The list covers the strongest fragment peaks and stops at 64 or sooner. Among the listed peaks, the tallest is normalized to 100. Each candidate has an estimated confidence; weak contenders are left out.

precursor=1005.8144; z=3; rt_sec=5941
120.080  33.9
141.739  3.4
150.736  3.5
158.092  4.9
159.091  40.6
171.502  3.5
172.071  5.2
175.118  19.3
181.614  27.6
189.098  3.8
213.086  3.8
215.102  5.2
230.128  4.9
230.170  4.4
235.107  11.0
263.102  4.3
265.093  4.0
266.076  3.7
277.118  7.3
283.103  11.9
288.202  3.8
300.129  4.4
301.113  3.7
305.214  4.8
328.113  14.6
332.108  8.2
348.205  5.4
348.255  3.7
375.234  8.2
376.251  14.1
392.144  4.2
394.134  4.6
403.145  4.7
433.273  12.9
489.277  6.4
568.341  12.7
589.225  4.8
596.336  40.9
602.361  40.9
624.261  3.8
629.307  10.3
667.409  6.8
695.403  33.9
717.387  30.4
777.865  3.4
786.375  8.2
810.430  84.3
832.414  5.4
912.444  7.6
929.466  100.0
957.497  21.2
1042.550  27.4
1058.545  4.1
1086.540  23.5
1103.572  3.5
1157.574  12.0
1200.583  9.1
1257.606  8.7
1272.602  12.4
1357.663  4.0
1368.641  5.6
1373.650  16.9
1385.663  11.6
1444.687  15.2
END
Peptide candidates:
  [TMTpro]-AGYVDFENGQWATDDIPDDLNSIR [99%]
Modified residues: a TMTpro tag on the N-terminus | Theoretical neutral mass: 3014.4218 Da | Precursor error: -0.2 ppm | Bonds covered: 23 of 23 | Protein match: Double-stranded RNA-specific adenosine deaminase (ADAR, P55265) | Taxon: Homo sapiens | Observed mass: 3014.421 Da
Peak assignments: 120.08 [imm F], 158.09 [y1-NH3], 159.09 [imm W], 172.07 [NG internal], 175.12 [y1], 213.09 [PD internal], 215.10 [VD internal], 235.11 [DF-CO internal], 263.10 [DF internal], 277.12 [FE internal], 283.10 [ENG-H2O internal], 288.20 [y2], 300.13 [NGQ internal], 301.11 [ENG internal], 305.21 [whole tag], 328.11 [PDD internal], 332.11 [TDD internal], 348.26 [a1], 375.23 [y3], 376.25 [b1], 392.14 [DFE internal], 403.15 [ATDD internal], 433.27 [b2], 489.28 [y4], 568.34 [a3], 596.34 [b3], 602.36 [y5], 667.41 [a4], 695.40 [b4], 717.39 [y6], 810.43 [b5], 832.41 [y7], 912.44 [y8-NH3], 929.47 [y8], 957.50 [b6], 1042.55 [y9], 1058.55 [a7], 1086.54 [b7], 1157.57 [y10], 1200.58 [b8], 1257.61 [b9], 1272.60 [y11], 1357.66 [a10], 1368.64 [b10-NH3], 1373.65 [y12], 1385.66 [b10], 1444.69 [y13]

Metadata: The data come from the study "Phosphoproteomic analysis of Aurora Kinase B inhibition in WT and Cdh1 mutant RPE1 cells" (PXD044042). organism=Homo sapiens. Recorded for this sample: strain: RPE1; material: cells; tmt mix: wild type and Cdh1 mutant, barasertib and untreated. The sample was digested using trypsin. Recorded with HCD fragmentation (instrument: Orbitrap Eclipse).